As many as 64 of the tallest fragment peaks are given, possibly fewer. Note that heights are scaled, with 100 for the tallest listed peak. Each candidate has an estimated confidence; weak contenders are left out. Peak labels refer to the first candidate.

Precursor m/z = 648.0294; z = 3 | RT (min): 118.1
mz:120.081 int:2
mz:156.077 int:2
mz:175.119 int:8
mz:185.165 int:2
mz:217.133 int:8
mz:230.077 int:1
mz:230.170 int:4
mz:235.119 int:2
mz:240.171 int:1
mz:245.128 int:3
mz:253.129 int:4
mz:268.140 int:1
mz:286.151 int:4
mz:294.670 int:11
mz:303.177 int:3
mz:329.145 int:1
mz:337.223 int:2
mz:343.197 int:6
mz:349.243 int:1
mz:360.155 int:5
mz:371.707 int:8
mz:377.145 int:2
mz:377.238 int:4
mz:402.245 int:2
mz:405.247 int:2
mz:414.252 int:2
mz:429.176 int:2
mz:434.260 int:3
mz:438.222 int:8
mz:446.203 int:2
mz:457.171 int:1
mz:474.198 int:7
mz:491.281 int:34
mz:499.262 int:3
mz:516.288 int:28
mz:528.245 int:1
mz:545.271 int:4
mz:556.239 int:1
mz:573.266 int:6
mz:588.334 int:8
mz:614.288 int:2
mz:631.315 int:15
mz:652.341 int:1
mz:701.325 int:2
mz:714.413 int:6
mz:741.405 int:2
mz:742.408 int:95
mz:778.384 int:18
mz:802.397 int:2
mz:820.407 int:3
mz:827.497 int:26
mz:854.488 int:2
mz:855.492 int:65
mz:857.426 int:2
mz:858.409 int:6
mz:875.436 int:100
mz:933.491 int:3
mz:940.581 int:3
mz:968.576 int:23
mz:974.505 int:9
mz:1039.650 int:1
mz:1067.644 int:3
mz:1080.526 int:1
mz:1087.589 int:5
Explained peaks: y1 (175.119) | y2 (303.177) | y3 (402.245) | y4 (516.288) | y5 (631.315) | y6 (778.384) | y7 (875.436) | y7++ (438.222) | y8 (974.505) | y9 (1087.589) | b1 (377.238) | b2 (434.260) | b3 (491.281) | b4 (588.334) | b6 (742.408) | b7 (855.492) | b8 (968.576) | b9 (1067.644) | y2-NH3 (286.151) | y4-NH3 (499.262) | y5-NH3 (614.288) | y7-H2O (857.426) | y7-NH3 (858.409) | a1 (349.243) | a6 (714.413) | a7 (827.497) | a8 (940.581) | a9 (1039.650) | int PF-CO (217.133) | int DN (230.077) | int PF (245.128) | int DNV (329.145) | int PFD (360.155) | int FDN (377.145) | int PFDN (474.198) | int PFDNV (573.266) | int PFDNVQ (701.325) | imm F (120.081) | tag ion (230.170)
Proposed peptide: [+229.1629]-FGGPPGILVPFDNVQR (0.99)
Mods: a TMT 6/10/11-plex tag on the N-terminus; Chemical formula: C88[13C]4H141N22[15N]O23; Calculated mass: 1941.0675 Da; Mass error: -0.6 ppm; Matched intensity: 88%; Protein: Flapper, isoform A (flap, Q9W294); Organism: Drosophila melanogaster

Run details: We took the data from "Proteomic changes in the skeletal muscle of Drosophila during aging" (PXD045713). Derived from Drosophila melanogaster. The protease used was trypsin. Acquired on Orbitrap Fusion with HCD.